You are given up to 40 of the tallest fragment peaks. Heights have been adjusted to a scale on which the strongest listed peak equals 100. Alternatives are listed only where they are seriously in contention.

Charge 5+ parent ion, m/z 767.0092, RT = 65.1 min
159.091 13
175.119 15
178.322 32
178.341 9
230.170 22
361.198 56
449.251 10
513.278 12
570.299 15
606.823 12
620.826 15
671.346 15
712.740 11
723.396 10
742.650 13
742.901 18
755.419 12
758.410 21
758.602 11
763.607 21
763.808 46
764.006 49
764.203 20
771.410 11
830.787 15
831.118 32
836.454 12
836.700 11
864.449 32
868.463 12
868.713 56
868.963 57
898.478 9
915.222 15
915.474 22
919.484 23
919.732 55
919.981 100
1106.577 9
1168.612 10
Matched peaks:
m/z 159.091: W immonium
m/z 175.119: y1
m/z 230.170: tag ion
m/z 361.198: y2
m/z 449.251: b5^2+
m/z 513.278: b6^2+
m/z 570.299: b7^2+
m/z 620.826: b8^2+
m/z 671.346: b9^2+
m/z 755.419: y14^3+
m/z 763.607: prec-17^5+
m/z 763.808: prec-17^5+ isotope
m/z 764.006: prec-17^5+ 2nd isotope
m/z 764.203: prec-17^5+ 3rd isotope
m/z 830.787: y16^3+
m/z 831.118: y16^3+ isotope
Shortlist: {"[+229.1629]-RPNWNQNTTPEELK[+229.1629]QAEK[+229.1629]DNFLEWR": 0.90}
Mods: a TMT 6/10/11-plex tag on the N-terminus, a TMT 6/10/11-plex tag on K14 and a TMT 6/10/11-plex tag on K18 | Calculated monoisotopic mass: 3830.0109 Da | Precursor error: -0.3 ppm | Backbone bonds with an ion: 8 of 24 | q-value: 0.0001 | Precursor neutral mass: 3830.010 Da | Order taken from the database: R1-N5, P10-E11, E12-E23

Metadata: Sample source (organism): Homo sapiens. Experimental condition: material: cultured cells. Peptides were generated by digestion with trypsin. Mass spectrometer Orbitrap Fusion Lumos, fragmentation HCD.